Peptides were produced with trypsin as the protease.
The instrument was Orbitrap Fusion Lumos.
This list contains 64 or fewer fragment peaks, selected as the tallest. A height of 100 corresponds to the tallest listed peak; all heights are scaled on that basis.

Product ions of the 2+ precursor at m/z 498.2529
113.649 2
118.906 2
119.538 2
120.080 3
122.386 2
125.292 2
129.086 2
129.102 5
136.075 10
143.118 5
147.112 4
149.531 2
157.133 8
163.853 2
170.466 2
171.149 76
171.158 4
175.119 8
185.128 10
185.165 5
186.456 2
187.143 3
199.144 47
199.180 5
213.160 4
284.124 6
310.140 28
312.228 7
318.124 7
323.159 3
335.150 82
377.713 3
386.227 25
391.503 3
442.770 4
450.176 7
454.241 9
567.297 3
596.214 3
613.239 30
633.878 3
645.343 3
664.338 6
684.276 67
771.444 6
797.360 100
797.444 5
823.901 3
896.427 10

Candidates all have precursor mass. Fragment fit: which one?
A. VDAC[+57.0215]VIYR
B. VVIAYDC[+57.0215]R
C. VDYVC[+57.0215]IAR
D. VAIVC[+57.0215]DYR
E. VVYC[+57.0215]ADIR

Option B: VVIAYDC[+57.0215]R. How many b and y ions does each candidate match? 2 for A, 9 for B, 2 for C, 3 for D and 4 for E.

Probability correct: 99%
Interpreted peaks: 136.075 is Imm-Y; 157.133 is internal-IA-28; 171.149 is a2; 175.119 is y1; 185.128 is internal-IA; 185.165 is internal-VI-28; 199.144 is b2; 213.160 is internal-VI; 312.228 is b3; 318.124 is y2-17; 335.150 is y2; 450.176 is y3; 596.214 is y4-17; 613.239 is y4; 684.276 is y5; 797.360 is y6; 896.427 is y7